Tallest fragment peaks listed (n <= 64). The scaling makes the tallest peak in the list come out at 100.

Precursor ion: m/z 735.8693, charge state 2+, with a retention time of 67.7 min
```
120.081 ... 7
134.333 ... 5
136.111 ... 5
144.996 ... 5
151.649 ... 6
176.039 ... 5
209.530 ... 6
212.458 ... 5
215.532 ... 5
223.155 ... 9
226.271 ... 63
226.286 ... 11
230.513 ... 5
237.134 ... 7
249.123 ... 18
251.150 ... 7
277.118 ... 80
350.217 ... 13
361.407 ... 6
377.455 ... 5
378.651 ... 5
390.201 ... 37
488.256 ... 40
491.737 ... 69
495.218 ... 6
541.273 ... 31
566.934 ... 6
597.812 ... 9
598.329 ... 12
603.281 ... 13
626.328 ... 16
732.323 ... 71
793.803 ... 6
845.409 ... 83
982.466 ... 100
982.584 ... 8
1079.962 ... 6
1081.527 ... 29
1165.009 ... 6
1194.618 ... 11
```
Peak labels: 488.26 y5, 603.28 y6 +D, 732.32 y7 +E, 845.41 y8 +I, 982.47 y9 +H, 491.74 y9^2, 1081.53 y10 +V, 541.27 y10^2, 1194.62 y11 +I, 597.81 y11^2, 277.12 b2 +FE, 390.20 b3 +I, 626.33 b5 +VH, 249.12 a2, 598.33 a5, 223.16 internal-HI-CO, 237.13 internal-VH, 251.15 internal-HI, 350.22 internal-IVH, 495.22 internal-HIED, 120.08 imm F
Suggested sequence: FEIVHIEDAAGNR (0.99)
Molecular formula: C64H99N19O21 | Precursor mass error: -1.5 ppm | Bonds covered: 7 of 12 | From protein: 40S ribosomal protein S4 (CHLRE_06g308250v5, A8IMP6) | Position in protein: 205-217 | Protein's organism: Chlamydomonas reinhardtii | Precursor neutral mass: 1469.724 Da | Specificity: one end was not made by the enzyme | Residues the ladder does not order: F1-E2, A9-R13

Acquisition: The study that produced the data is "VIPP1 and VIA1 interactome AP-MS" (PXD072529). Species in the dataset: Synechocystis sp. PCC 6803 and Chlamydomonas reinhardtii. Recorded for this sample: extract: co-immunoprecipitation eluate, in-gel trypsin digest. The enzyme used for digestion was trypsin. Precursors were fragmented using HCD.